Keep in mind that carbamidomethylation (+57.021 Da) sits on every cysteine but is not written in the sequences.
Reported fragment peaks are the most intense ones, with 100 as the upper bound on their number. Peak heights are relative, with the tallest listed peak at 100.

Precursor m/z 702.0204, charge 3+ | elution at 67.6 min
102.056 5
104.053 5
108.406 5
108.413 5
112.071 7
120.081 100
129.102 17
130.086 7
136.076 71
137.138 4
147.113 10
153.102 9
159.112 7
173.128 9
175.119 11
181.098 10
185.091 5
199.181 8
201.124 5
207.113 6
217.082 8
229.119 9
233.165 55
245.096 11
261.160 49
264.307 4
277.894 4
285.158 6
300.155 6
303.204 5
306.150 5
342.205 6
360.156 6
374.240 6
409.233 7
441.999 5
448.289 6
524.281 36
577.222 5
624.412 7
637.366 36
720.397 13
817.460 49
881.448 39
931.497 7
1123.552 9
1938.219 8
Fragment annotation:
102.056: imm E
104.053: imm M
120.081: imm F
136.076: imm Y
175.119: y1
201.124: internal LD-CO
217.082: internal SE
229.119: internal LD
233.165: a2
245.096: internal PM(ox)
261.160: b2
300.155: internal LDA
374.240: b3
524.281: y4
637.366: y5
720.397: y6-CH4SO
817.460: y7-CH4SO
881.448: y7
931.497: y8-CH4SO
Peptide: FLLLDAYSEGNPM(ox)ITTFR
Match probability: 0.90
Lower-ranked matches: none
Mods: oxidation on M13
Formula: C96H146N22O29S
Monoisotopic mass: 2103.0347 Da
Share of listed intensity explained: 73%
Bonds covered: 6 of 17
From protein: Lipoprotein (TPE_1058, S6A8B8)
Neutral mass: 2103.039 Da

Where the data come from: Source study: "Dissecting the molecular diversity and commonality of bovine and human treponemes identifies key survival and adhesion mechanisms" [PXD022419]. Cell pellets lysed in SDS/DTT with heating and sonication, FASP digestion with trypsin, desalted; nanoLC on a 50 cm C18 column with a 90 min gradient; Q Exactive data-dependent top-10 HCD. Conditions of this sample: organism: Treponema pedis; material: cell pellet. The sample was digested using trypsin. Instrument: Q Exactive.